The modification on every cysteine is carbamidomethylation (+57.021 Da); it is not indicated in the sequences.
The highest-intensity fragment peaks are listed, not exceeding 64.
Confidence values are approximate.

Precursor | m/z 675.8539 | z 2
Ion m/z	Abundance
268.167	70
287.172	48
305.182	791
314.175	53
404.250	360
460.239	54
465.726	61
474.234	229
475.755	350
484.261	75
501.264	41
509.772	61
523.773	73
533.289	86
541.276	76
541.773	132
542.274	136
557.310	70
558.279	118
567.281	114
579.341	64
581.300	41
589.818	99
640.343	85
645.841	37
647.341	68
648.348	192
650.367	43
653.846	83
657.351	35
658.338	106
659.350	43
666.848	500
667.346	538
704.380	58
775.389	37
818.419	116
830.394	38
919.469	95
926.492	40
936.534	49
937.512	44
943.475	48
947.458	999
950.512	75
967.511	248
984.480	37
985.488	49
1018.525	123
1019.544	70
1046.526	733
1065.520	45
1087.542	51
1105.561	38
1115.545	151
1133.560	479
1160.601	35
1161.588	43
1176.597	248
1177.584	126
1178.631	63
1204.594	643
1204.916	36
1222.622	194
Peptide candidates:
1. ATLDRFNEVSAK (confidence 99%)
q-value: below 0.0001; Protein match: Energy-dependent translational throttle protein EttA (mac1, Q1DEU5); Protein's organism: Myxococcus xanthus; Residues the ladder does not order: none
Annotated peaks: [(305.182, "y3"), (404.250, "y4"), (533.289, "y5"), (647.341, "y6"), (950.512, "y8"), (475.755, "y8++"), (1065.520, "y9"), (1178.631, "y10"), (589.818, "y10++"), (640.343, "y11++"), (557.310, "b5"), (704.380, "b6"), (818.419, "b7"), (947.458, "b8"), (474.234, "b8++"), (1046.526, "b9"), (523.773, "b9++"), (1133.560, "b10"), (567.281, "b10++"), (1204.594, "b11"), (287.172, "y3-H2O"), (1160.601, "y10-H2O"), (1161.588, "y10-NH3"), (581.300, "y10-NH3++"), (268.167, "b3-H2O"), (465.726, "b8-NH3++"), (1115.545, "b10-H2O"), (558.279, "b10-H2O++"), (919.469, "a8"), (1105.561, "a10"), (1176.597, "a11"), (666.848, "precursor-H2O++"), (667.346, "precursor-NH3++")]

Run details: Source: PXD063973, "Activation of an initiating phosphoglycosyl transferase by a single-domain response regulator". Taxonomy: Myxococcus xanthus DK 1622. Conditions of this sample: strain: DK1622 background; material: cells. Protein cleavage by trypsin. Which instrument and fragmentation? Orbitrap Exploris 480 and HCD.